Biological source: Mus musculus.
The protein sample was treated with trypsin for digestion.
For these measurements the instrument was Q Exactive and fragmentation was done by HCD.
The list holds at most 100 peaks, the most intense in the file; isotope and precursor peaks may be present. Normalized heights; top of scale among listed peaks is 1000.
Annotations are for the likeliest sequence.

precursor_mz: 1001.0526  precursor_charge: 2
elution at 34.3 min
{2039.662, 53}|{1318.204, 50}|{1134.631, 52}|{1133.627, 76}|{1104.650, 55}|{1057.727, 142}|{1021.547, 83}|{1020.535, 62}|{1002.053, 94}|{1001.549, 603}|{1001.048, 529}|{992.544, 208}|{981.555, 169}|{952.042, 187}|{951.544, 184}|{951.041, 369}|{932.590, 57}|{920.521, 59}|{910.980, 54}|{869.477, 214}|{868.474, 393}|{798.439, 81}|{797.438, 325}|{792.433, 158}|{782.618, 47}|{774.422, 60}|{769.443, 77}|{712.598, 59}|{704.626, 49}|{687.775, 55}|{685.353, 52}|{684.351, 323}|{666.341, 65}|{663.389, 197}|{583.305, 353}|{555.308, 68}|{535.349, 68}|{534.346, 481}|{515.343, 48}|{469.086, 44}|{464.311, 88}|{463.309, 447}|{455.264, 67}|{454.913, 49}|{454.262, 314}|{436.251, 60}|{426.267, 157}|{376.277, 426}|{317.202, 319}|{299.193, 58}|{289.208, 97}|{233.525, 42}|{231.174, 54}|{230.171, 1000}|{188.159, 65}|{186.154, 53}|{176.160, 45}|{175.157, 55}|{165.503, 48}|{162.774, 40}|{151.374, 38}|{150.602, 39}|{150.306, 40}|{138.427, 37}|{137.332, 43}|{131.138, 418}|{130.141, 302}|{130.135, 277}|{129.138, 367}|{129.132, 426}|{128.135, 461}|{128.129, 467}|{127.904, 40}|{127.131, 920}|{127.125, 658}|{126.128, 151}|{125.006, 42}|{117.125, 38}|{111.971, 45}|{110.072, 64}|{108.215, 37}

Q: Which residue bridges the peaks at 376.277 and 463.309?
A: The observed gap, 87.032, agrees with the residue mass of serine (S), 87.032.

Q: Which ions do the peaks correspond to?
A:
  376.28 y1 +K[TMT6plex]
  463.31 y2 +S
  534.35 y3 +A
  663.39 y4 +E
  792.43 y5 +E
  1020.54 y6 +K[Succinyl]
  1133.63 y7 +I
  774.42 y11++
  317.20 b1 +[TMT6plex]-S
  454.26 b2 +H
  583.31 b3 +E
  684.35 b4 +T
  797.44 b5 +L
  868.47 b6 +A
  981.56 b7 +I
  436.25 b2-H2O
  666.34 b4-H2O
  289.21 a1
  426.27 a2
  555.31 a3
  769.44 a5
  992.54 p-NH3++
  1001.05 p++
  110.07 imm(H)
  230.17 whole tag
  126.13 tag reporter
  127.13 tag reporter
  127.13 tag reporter
  128.13 tag reporter
  128.14 tag reporter
  129.13 tag reporter
  129.14 tag reporter
  130.14 tag reporter
  130.14 tag reporter
  131.14 tag reporter
  231.17 whole tag isotope
  455.26 b2 isotope
  464.31 y2 isotope
  535.35 y3 isotope
  685.35 b4 isotope
  798.44 b5 isotope
  869.48 b6 isotope
  1001.55 p++ isotope
  1002.05 p++ 2nd isotope
  1134.63 y7 isotope

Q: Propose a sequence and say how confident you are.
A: [TMT6plex]-SHETLAIK[Succinyl]EEASK[TMT6plex] (90%)

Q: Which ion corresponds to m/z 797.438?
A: The signal at m/z 797.438 is annotated b5: the first 5 residues (SHETL), charge 1+.

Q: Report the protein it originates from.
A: Titin (Ttn, A2ASS6), residues 34778 to 34790.

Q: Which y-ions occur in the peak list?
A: y1, y2, y3, y4, y5, y6, y7 and y11.